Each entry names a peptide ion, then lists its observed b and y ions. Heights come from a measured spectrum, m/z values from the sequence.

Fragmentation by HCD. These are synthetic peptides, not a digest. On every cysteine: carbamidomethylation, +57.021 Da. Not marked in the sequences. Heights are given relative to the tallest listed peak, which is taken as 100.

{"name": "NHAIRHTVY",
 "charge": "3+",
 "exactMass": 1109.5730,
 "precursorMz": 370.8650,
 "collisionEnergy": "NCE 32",
 "peak_list": [[182.081,100,"y1"],[252.109,88,"b2"],[296.669,10,"b5^2+"],[323.146,27,"b3"],[365.199,58,"b6^2+"],[415.723,11,"b7^2+"],[436.230,6,"b4"],[592.331,32,"b5"],[729.390,16,"b6"]]}

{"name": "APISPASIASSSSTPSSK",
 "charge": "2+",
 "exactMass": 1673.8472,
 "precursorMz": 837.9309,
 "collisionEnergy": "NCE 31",
 "peak_list": [[147.113,6,"y1"],[169.097,46,"b2"],[234.145,5,"y2"],[282.181,22,"b3"],[321.177,3,"y3"],[369.213,62,"b4"],[418.230,55,"y4"],[466.266,6,"b5"],[519.277,8,"y5"],[537.303,8,"b6"],[606.309,12,"y6"],[624.335,4,"b7"],[653.828,33,"y14^2+"],[693.341,12,"y7"],[697.344,16,"y15^2+"],[737.419,6,"b8"],[780.373,13,"y8"],[802.412,20,"y17^2+"],[808.456,3,"b9"],[867.405,28,"y9"],[938.443,50,"y10"],[1051.527,20,"y11"],[1138.559,24,"y12"],[1209.596,14,"y13"],[1306.649,100,"y14"],[1393.681,46,"y15"],[1506.765,11,"y16"]]}

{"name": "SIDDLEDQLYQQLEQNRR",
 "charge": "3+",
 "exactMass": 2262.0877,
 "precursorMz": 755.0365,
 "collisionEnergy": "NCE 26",
 "peak_list": [[175.119,1,"y1"],[201.123,14,"b2"],[316.150,4,"b3"],[431.177,6,"b4"],[544.261,2,"b5"],[617.818,4,"y9^2+"],[674.360,3,"y10^2+"],[738.389,7,"y11^2+"],[795.903,15,"y12^2+"],[860.424,31,"y13^2+"],[916.966,13,"y14^2+"],[974.480,18,"y15^2+"],[1031.993,100,"y16^2+"]]}

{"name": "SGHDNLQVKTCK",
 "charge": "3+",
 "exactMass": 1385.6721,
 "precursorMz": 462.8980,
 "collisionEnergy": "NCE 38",
 "peak_list": [[145.061,10,"b2"],[147.113,45,"y1"],[256.098,2,"b5^2+"],[268.647,6,"y4^2+"],[282.120,26,"b3"],[307.143,65,"y2"],[312.640,7,"b6^2+"],[318.181,4,"y5^2+"],[382.210,2,"y6^2+"],[397.147,33,"b4"],[408.191,100,"y3"],[511.190,76,"b5"],[536.286,56,"y4"],[540.775,2,"b10^2+"],[553.287,6,"y9^2+"],[621.817,3,"y10^2+"],[624.274,41,"b6"],[635.354,39,"y5"],[752.332,10,"b7"],[763.413,11,"y6"]]}

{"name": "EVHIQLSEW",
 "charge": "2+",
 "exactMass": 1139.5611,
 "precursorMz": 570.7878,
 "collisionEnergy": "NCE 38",
 "peak_list": [[205.097,53,"y1"],[304.164,1,"b5^2+"],[334.140,1,"y2"],[366.177,100,"b3"],[421.172,1,"y3"],[479.261,35,"b4"],[506.267,3,"y8^2+"],[607.320,39,"b5"],[720.404,14,"b6"],[807.436,7,"b7"],[936.479,2,"b8"]]}

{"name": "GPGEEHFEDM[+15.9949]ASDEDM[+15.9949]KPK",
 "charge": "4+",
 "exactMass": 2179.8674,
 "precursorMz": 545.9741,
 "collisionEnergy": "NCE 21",
 "peak_list": [[155.081,12,"b2"],[244.166,3,"y2"],[260.152,4,"y4^2+"],[304.127,1,"b6^2+"],[341.146,3,"b4"],[382.186,3,"y6^2+"],[483.216,3,"y8^2+"],[499.696,9,"b9^2+"],[518.734,5,"y9^2+"],[571.236,8,"y14^3+"],[573.214,4,"b10^2+"],[592.252,5,"y10^2+"],[608.732,4,"b11^2+"],[614.250,12,"y15^3+"],[649.766,3,"y11^2+"],[657.265,2,"y16^3+"],[676.272,100,"y17^3+"],[709.762,5,"b13^2+"],[714.287,2,"y12^2+"],[831.797,4,"b15^2+"],[878.392,3,"y7"]]}

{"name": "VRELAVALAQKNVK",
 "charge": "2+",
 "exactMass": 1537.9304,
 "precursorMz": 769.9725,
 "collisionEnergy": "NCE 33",
 "peak_list": [[147.113,20,"y1"],[246.181,15,"y2"],[256.177,8,"b2"],[360.224,52,"y3"],[370.227,7,"b7^2+"],[385.219,7,"b3"],[426.769,12,"b8^2+"],[462.287,6,"b9^2+"],[488.319,22,"y4"],[498.303,6,"b4"],[569.341,14,"b5"],[590.364,12,"b11^2+"],[616.378,9,"y5"],[647.385,100,"b12^2+"],[668.409,28,"b6"],[687.415,11,"y6"],[696.920,55,"b13^2+"],[739.446,53,"b7"],[800.499,6,"y7"],[852.530,56,"b8"],[871.536,12,"y8"],[923.567,58,"b9"],[970.604,4,"y9"],[1041.641,3,"y10"],[1051.626,78,"b10"],[1179.721,46,"b11"],[1283.768,4,"y12"],[1293.764,7,"b12"]]}

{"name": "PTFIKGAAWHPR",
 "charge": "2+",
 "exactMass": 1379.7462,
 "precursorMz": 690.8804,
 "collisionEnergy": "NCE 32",
 "peak_list": [[175.119,8,"y1"],[199.108,12,"b2"],[272.172,19,"y2"],[346.176,46,"b3"],[409.231,8,"y3"],[459.260,12,"b4"],[461.754,12,"y8^2+"],[518.296,2,"y9^2+"],[587.355,3,"b5"],[591.830,14,"y10^2+"],[595.310,6,"y4"],[642.354,13,"y11^2+"],[666.347,15,"y5"],[715.414,2,"b7"],[737.384,8,"y6"],[786.451,2,"b8"],[794.406,100,"y7"],[922.501,70,"y8"],[1035.585,20,"y9"],[1109.589,6,"b10"],[1182.653,13,"y10"]]}

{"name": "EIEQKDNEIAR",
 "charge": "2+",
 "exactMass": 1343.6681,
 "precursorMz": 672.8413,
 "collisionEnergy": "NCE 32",
 "peak_list": [[175.119,25,"y1"],[243.134,30,"b2"],[246.156,22,"y2"],[359.240,14,"y3"],[372.177,10,"b3"],[372.182,10,"b6^2+"],[423.227,14,"y7^2+"],[487.257,16,"y8^2+"],[488.283,10,"y4"],[551.778,20,"y9^2+"],[602.326,51,"y5"],[608.320,28,"y10^2+"],[717.353,100,"y6"],[743.357,3,"b6"],[845.448,79,"y7"],[973.506,51,"y8"],[1102.549,48,"y9"]]}

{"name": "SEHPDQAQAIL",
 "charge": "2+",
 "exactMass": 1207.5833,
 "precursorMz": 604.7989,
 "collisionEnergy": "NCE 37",
 "peak_list": [[132.102,19,"y1"],[245.186,27,"y2"],[347.643,17,"b6^2+"],[354.141,36,"b3"],[383.162,39,"b7^2+"],[447.191,14,"b8^2+"],[482.710,10,"b9^2+"],[566.221,23,"b5"],[694.279,67,"b6"],[765.316,84,"b7"],[893.375,97,"b8"],[964.412,100,"b9"]]}

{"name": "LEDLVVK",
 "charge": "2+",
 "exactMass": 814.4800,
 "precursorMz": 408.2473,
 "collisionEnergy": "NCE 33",
 "peak_list": [[147.113,72,"y1"],[243.134,40,"b2"],[246.181,79,"y2"],[345.250,18,"y3"],[358.161,83,"b3"],[458.334,16,"y4"],[573.361,83,"y5"],[702.403,100,"y6"]]}

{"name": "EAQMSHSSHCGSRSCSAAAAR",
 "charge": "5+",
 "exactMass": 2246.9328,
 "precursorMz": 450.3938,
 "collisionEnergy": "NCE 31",
 "peak_list": [[175.119,33,"y1"],[194.619,7,"y4^2+"],[246.156,31,"y2"],[317.193,73,"y3"],[388.230,86,"y4"],[418.521,9,"y12^3+"],[459.267,16,"y5"],[464.207,25,"y13^3+"],[493.218,7,"y14^3+"],[518.751,7,"y10^2+"],[522.228,63,"y15^3+"],[546.299,10,"y6"],[547.262,87,"y11^2+"],[567.915,36,"y16^3+"],[596.925,49,"y17^3+"],[627.277,100,"y12^2+"],[640.605,12,"y18^3+"],[695.807,10,"y13^2+"],[739.323,17,"y14^2+"],[782.839,21,"y15^2+"]]}